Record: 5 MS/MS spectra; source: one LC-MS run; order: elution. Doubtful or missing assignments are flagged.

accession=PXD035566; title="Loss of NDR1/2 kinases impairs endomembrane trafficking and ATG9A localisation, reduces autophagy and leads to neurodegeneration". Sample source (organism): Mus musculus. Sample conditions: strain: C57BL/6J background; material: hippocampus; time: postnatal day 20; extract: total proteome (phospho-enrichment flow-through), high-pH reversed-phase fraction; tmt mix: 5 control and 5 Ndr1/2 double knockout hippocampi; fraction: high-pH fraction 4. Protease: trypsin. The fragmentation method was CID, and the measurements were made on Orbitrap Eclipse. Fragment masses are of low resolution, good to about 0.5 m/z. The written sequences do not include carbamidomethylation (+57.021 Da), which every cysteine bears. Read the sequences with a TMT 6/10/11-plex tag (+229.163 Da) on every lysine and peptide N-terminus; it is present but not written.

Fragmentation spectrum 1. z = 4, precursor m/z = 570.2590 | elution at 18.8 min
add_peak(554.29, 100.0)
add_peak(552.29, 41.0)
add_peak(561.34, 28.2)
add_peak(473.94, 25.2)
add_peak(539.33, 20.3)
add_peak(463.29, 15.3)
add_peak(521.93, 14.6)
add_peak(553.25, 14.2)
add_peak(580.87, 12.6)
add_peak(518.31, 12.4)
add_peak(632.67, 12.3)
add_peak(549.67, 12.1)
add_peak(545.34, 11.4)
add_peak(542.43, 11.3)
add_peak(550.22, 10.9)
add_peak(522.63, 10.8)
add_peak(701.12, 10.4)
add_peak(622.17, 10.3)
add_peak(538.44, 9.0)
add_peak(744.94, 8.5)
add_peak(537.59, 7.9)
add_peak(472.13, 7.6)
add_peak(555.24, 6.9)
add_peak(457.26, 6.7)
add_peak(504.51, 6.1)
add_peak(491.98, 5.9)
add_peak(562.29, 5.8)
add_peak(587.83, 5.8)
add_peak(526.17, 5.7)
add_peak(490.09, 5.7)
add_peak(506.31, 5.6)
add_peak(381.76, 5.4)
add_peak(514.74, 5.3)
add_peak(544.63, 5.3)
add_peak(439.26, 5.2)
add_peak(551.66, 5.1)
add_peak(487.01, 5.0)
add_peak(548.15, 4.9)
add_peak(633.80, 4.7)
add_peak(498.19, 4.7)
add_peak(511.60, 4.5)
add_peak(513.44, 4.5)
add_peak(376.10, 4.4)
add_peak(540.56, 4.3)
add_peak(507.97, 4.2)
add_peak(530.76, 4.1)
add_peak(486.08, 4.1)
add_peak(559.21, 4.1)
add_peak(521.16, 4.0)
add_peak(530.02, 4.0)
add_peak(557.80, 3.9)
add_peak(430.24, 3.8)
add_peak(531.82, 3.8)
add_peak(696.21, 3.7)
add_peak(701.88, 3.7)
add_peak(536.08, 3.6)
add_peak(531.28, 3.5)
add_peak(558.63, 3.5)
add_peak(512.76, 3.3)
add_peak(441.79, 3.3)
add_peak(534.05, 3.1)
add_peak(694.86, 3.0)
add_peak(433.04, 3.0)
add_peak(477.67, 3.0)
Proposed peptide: GHDGGHSHGGDM(ox)SNRPVCR, 0.65
Ions assigned: 518.31 (y8^2), 531.28 (y4), 539.33 (b3), 580.87 (y16^3), 622.17 (b11^2), 632.67 (y11^2), 744.94 (y13^2)

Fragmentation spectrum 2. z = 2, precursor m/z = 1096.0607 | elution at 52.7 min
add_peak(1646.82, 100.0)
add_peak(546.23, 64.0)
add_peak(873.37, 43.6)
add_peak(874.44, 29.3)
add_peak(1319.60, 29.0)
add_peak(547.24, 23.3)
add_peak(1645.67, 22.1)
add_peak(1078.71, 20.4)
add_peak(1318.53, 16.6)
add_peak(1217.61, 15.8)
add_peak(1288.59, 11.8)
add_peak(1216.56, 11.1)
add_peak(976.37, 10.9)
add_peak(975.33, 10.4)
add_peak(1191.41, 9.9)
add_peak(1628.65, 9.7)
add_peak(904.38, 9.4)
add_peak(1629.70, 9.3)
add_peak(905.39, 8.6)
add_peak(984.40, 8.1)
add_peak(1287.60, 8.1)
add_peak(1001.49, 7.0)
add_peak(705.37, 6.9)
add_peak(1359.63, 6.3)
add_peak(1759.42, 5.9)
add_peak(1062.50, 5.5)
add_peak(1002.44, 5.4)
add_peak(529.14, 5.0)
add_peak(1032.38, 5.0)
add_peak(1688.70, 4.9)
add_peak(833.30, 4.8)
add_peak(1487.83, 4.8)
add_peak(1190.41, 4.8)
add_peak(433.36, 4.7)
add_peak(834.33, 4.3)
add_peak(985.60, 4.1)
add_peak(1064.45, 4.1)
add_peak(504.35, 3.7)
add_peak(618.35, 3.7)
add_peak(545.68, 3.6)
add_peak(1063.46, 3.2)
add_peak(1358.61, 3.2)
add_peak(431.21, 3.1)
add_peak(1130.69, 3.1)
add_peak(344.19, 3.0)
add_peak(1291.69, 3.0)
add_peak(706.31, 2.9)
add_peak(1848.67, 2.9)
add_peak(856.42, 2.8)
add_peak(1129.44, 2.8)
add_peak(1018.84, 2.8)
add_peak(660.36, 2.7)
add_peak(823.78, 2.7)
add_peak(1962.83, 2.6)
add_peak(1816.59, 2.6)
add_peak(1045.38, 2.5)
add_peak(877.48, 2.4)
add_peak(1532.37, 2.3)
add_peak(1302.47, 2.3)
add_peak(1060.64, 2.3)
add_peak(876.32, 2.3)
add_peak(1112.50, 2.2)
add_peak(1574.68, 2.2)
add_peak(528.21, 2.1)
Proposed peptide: NSDPW(kyn)AASQQPASNAGK, 0.90
Molecular formula: C87[13C]8H149N25[15N]2O32; Precursor error: -0.1 ppm; Stretches of unproven order: P4-W5, P11-A12, G16-K17
Ions assigned: 344.19 (b1), 431.21 (b2), 433.36 (y2), 504.35 (y3), 528.21 (b3-H2O), 529.14 (b3-NH3), 546.23 (b3), 547.24 (b3+i), 618.35 (y4), 705.37 (y5), 706.31 (y5+i), 833.30 (b5), 856.42 (y7-NH3), 873.37 (y7), 874.44 (y7+i), 876.32 (a6), 904.38 (b6), 975.33 (b7), 984.40 (y8-NH3), 1001.49 (y8), 1002.44 (y8+i), 1045.38 (b8-NH3), 1062.50 (b8), 1063.46 (b8+i), 1112.50 (y9-NH3), 1129.44 (y9), 1190.41 (b9), 1216.56 (y10), 1287.60 (y11), 1318.53 (b10), 1358.61 (y12), 1628.65 (y14-NH3), 1629.70 (y14-NH3+i), 1645.67 (y14)

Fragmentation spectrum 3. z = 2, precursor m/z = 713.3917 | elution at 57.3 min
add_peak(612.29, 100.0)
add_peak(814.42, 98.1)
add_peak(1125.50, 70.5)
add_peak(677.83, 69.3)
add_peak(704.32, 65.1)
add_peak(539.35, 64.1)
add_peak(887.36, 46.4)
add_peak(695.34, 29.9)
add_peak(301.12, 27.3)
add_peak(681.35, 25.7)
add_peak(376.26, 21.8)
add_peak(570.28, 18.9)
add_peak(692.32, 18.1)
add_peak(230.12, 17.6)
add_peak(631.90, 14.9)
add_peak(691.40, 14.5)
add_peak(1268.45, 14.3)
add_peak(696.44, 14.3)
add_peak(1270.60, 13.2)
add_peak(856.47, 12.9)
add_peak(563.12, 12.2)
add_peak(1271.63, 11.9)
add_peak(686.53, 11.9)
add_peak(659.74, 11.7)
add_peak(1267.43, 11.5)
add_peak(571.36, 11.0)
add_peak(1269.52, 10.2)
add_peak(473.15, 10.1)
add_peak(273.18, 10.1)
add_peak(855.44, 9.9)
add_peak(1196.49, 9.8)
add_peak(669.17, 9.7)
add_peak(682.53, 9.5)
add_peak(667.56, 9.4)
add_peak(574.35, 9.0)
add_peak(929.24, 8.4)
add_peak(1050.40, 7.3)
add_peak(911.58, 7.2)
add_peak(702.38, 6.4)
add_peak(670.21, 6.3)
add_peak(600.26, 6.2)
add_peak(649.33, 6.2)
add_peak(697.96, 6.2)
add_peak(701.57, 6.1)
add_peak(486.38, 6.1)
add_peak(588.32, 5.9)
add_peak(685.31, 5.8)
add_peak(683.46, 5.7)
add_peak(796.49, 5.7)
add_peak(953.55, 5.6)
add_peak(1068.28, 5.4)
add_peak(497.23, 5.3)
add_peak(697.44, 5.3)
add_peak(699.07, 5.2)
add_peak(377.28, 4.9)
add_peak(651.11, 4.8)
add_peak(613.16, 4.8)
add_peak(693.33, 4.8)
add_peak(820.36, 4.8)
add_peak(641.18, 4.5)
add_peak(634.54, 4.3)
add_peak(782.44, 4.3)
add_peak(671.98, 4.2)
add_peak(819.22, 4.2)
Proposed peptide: APVDGW(diox)YK, 0.85
Molecular formula: C61[13C]8H102N12[15N]2O18; Precursor error: -1.2 ppm; Stretches of unproven order: P2-V3, G5-W6
Ions assigned: 273.18 (a1), 301.12 (b1), 376.26 (y1), 377.28 (y1+i), 497.23 (b3), 539.35 (y2), 612.29 (b4), 613.16 (b4+i), 704.32 (prec-H2O^2), 814.42 (y4), 887.36 (b6), 1050.40 (b7), 1125.50 (y7)

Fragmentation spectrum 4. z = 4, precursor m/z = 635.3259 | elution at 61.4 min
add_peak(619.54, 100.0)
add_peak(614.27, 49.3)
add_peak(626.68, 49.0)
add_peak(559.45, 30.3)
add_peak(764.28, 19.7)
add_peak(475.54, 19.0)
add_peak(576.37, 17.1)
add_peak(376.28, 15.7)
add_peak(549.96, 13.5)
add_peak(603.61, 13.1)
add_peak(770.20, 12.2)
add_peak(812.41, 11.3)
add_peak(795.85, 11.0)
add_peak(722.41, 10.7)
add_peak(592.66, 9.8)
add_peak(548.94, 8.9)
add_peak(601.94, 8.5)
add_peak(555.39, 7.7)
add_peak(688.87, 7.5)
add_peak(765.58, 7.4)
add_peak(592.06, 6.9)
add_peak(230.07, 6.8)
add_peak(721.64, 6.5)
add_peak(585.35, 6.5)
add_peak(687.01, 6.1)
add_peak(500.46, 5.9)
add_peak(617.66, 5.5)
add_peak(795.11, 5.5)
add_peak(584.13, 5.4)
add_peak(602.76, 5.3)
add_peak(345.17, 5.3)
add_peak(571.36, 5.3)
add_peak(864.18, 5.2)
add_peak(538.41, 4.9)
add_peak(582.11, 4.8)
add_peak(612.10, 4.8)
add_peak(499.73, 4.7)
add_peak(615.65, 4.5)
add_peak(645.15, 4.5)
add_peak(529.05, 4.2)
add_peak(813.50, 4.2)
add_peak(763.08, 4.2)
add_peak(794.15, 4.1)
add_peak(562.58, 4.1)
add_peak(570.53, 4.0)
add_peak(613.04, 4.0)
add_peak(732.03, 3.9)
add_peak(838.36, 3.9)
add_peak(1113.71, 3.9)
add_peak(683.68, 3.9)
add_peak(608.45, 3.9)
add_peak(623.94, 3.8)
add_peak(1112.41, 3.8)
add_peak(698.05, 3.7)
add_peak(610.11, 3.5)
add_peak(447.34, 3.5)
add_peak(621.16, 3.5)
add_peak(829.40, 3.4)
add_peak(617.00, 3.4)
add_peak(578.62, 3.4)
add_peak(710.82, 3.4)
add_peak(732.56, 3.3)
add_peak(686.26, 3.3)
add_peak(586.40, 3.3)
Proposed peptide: N(deam)GLSPLHM(ox)AAQGDHVECVK, 0.90
Molecular formula: C102[13C]8H178N28[15N]2O34S2; Precursor error: -1.1 ppm; Stretches of unproven order: G2-P5, Q11-D13, E16-V18
Ions assigned: 345.17 (b1), 376.28 (y1), 548.94 (b8^2), 559.45 (b14^3), 576.37 (y13^3), 592.66 (b15^3), 614.27 (y14^3), 619.54 (b10^2), 686.26 (y10^2), 764.28 (y4), 770.20 (b13^2), 795.85 (y12^2), 812.41 (b6), 813.50 (b6+i), 838.36 (b14^2)

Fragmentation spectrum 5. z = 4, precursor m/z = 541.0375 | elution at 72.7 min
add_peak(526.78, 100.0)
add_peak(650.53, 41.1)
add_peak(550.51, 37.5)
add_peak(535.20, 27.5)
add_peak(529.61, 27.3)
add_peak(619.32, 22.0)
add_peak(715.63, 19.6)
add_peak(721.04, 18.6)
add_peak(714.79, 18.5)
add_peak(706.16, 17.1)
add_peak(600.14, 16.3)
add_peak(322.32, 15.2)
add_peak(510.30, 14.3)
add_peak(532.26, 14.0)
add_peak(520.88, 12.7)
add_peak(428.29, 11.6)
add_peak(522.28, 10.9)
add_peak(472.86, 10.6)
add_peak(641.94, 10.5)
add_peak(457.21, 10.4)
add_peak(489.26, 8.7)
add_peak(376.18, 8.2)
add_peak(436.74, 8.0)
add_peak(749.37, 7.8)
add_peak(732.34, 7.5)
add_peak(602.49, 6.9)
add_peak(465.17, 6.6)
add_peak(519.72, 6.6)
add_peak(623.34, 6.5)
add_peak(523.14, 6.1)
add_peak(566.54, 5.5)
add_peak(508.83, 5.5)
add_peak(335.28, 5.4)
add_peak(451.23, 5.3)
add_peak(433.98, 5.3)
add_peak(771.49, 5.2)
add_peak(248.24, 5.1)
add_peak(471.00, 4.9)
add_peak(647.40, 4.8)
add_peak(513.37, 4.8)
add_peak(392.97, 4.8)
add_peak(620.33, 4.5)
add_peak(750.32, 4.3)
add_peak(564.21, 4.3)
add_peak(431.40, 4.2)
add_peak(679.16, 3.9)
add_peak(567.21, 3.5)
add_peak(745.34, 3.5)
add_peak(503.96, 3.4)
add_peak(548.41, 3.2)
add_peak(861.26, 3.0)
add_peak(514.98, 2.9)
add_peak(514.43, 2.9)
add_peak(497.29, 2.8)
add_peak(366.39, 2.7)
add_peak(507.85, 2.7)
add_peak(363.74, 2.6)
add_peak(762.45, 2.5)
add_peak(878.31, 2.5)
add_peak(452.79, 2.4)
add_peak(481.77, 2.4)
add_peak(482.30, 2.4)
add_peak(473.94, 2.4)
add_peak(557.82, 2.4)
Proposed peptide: ASCALETVWEDRHK at M+1, 0.99
Molecular formula: C88[13C]8H152N24[15N]2O28S; Stretches of unproven order: A1-A4, E10-R12
Ions assigned: 376.18 (y1), 457.21 (y5^2), 472.86 (b7-H2O^2), 513.37 (y2), 522.28 (b8-H2O^2), 550.51 (y6^2), 600.14 (y7^2), 619.32 (b4), 620.33 (b4+i), 650.53 (y8^2), 714.79 (y9^2), 732.34 (b5), 771.49 (y10^2), 861.26 (b6)